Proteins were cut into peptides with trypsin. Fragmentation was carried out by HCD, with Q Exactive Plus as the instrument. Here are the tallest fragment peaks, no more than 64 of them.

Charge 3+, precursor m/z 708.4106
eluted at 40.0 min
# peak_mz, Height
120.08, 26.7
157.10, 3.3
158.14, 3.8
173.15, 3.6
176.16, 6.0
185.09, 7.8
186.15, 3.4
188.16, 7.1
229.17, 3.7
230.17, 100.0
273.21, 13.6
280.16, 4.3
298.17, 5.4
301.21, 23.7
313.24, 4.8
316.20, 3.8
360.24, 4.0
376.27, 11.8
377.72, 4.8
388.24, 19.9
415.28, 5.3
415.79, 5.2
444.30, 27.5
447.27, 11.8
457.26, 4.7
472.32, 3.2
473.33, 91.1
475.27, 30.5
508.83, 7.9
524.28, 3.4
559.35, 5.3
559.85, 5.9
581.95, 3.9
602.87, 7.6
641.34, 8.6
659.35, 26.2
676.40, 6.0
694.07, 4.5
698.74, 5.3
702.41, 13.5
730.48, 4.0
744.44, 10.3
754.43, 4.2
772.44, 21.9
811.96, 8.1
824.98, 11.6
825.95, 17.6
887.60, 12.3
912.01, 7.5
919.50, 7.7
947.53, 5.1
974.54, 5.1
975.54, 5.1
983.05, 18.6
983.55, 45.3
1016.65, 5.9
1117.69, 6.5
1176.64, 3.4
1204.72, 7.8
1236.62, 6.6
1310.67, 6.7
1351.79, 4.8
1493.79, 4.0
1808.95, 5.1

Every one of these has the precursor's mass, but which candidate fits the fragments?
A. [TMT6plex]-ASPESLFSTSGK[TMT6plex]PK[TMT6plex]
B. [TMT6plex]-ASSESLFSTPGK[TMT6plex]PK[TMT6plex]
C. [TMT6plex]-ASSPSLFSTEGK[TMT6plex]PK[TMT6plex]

[TMT6plex]-ASSPSLFSTEGK[TMT6plex]PK[TMT6plex], choice C.

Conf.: 99%
Annotated peaks: 230.17 -> intact tag; 473.33 -> y2; 475.27 -> b3; 444.30 -> y4++; 120.08 -> imm(F); 659.35 -> b5; 301.21 -> b1; 772.44 -> b6; 388.24 -> b2; 825.95 -> b12++; 273.21 -> a1; 702.41 -> precursor-H2O+++; 887.60 -> y4; 376.27 -> y1; 447.27 -> a3; 824.98 -> y11++; 744.44 -> a6; 641.34 -> b5-H2O; 508.83 -> y5++; 1204.72 -> y7; 185.09 -> internal SP; 919.50 -> b7; 602.87 -> y7++; 912.01 -> y13++; 1236.62 -> b10; 1117.69 -> y6; 676.40 -> y8++; 559.85 -> y6++ M+1; 1016.65 -> y5; 298.17 -> internal PSL; 415.28 -> internal GK[TMT6plex]; 559.35 -> y6++; 415.79 -> y3++; 1351.79 -> y8; 457.26 -> b3-H2O; 280.16 -> internal PSL-H2O; 754.43 -> b6-H2O; 360.24 -> a2; 157.10 -> internal SP-CO